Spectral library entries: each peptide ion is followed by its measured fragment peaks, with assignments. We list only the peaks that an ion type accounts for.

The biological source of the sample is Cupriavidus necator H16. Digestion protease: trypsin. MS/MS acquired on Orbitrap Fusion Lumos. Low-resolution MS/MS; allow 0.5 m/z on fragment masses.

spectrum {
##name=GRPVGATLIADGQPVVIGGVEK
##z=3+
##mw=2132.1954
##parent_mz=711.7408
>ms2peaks
320.1;0.08 b7^2+
376.6;0.17 b8^2+
433.3;0.09 b9^2+
468.7;0.10 b10^2+
489.2;0.10 y5
602.3;0.22 y6
639.4;0.22 b7
701.4;0.24 y7
735.3;0.08 b8-17
752.3;0.29 b8
800.2;0.08 y8
865.4;0.19 b9
897.4;1.00 y9
908.4;0.08 a10
936.5;0.09 b10
1051.5;0.10 b11
1082.4;0.11 y11
1236.6;0.23 b13
1237.5;0.18 b13 M+1
}
ID confidence: almost certain

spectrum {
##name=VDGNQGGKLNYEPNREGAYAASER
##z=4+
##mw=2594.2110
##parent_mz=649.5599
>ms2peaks
175.3;0.25 y1
187.1;0.24 a2
215.1;0.45 b2
445.2;0.23 y4-17
462.0;0.29 y4
484.2;0.24 y13^3+
533.2;0.42 y5
612.5;0.31 y11^2+
661.2;1.00 y12^2+
725.2;0.35 y13^2+
832.8;0.23 y23^3+
920.7;0.50 y16^2+
}
ID confidence: almost certain

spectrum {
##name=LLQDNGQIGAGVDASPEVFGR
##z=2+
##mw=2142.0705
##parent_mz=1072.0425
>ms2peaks
199.1;0.13 a2
227.0;0.18 b2
232.1;0.12 y2
355.1;0.13 b3
379.0;0.13 y3
478.3;0.15 y4
624.1;0.09 b6-17
641.2;0.17 b6
704.3;0.39 y6
741.3;0.08 a7
752.3;0.18 b7-17
769.2;0.20 b7
791.2;0.18 y7
837.5;0.05 y17^2+
862.3;0.32 y8
863.4;0.05 y8 M+1
977.3;0.45 y9
1076.4;0.09 y10
1133.4;0.32 y11
1148.5;0.06 b12-18
1204.5;0.18 y12
1205.5;0.10 y12 M+1
1261.5;1.00 y13
1374.6;0.48 y14
1559.6;0.06 y16
}
ID confidence: almost certain